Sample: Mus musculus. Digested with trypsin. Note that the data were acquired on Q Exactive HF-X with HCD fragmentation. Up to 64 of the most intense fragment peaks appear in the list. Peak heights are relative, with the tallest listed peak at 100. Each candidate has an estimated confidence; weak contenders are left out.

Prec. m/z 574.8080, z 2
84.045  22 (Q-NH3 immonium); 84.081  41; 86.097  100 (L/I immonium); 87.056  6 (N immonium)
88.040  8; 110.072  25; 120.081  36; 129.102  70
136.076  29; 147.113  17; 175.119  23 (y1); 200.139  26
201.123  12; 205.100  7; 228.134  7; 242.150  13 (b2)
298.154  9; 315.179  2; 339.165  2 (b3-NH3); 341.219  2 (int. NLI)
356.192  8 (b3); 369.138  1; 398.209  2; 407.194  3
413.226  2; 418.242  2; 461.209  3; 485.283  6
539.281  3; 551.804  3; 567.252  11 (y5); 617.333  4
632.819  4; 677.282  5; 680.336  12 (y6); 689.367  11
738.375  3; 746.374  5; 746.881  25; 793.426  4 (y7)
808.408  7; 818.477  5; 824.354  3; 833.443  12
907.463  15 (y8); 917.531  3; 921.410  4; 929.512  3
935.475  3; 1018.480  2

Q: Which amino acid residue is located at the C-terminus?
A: R, arginine.

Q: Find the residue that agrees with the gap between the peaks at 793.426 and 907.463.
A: A gap of 114.037 fits asparagine (N), residue mass 114.043.

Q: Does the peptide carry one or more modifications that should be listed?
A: None.

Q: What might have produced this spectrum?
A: LQNLISSSMR
Conf.: high
Other candidates: -

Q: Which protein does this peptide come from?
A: DNA-directed RNA polymerase I subunit RPA49 (Polr1e, Q8K202), residues 387 to 396.

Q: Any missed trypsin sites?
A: No, none.

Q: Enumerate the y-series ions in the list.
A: y1, y5, y6, y7 and y8.

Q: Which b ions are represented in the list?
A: b2 and b3.